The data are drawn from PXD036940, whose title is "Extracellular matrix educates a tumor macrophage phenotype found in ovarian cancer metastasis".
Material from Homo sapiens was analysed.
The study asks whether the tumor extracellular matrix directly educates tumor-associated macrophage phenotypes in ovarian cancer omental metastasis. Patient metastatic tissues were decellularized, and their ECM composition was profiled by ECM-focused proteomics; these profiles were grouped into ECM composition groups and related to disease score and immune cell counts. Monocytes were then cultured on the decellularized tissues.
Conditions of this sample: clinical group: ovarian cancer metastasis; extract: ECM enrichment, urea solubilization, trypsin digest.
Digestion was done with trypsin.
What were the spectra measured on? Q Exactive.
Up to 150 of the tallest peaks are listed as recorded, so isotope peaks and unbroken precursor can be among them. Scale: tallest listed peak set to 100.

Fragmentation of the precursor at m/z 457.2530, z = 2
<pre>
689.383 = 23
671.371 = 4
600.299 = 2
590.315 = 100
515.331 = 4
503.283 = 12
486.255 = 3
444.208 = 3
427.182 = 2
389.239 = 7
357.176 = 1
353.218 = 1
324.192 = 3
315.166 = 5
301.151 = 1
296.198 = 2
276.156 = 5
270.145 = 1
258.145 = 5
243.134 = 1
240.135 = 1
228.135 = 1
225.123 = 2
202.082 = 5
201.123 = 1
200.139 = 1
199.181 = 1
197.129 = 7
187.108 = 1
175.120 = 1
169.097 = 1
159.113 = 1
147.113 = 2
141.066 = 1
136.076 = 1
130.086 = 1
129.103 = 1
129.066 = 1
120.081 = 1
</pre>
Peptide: (-17.03)-QLVSNLEK
Confidence: high, 99%
Molecular formula: C40H68N10O14
Matched intensity: 94%
Bonds covered: 6 of 7
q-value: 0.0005
Order taken from the database: Q1-L2
Annotated peaks:
  129.10 y1-H2O+
  130.09 y1-NH3+
  147.11 y1+
  159.11 int. VS-CO
  169.10 int. VS-H2O
  187.11 int. VS
  197.13 a2+
  200.14 int. NL-CO
  202.08 int. SN
  225.12 b2+
  228.14 int. NL
  243.13 int. LE
  258.15 y2-H2O+
  276.16 y2+
  296.20 a3+
  301.15 int. VSN
  315.17 int. SNL
  324.19 b3+
  357.18 int. NLE
  389.24 y3+
  444.21 int. SNLE
  486.26 y4-NH3+
  503.28 y4+
  590.32 y5+
  671.37 y6-H2O+
  689.38 y6+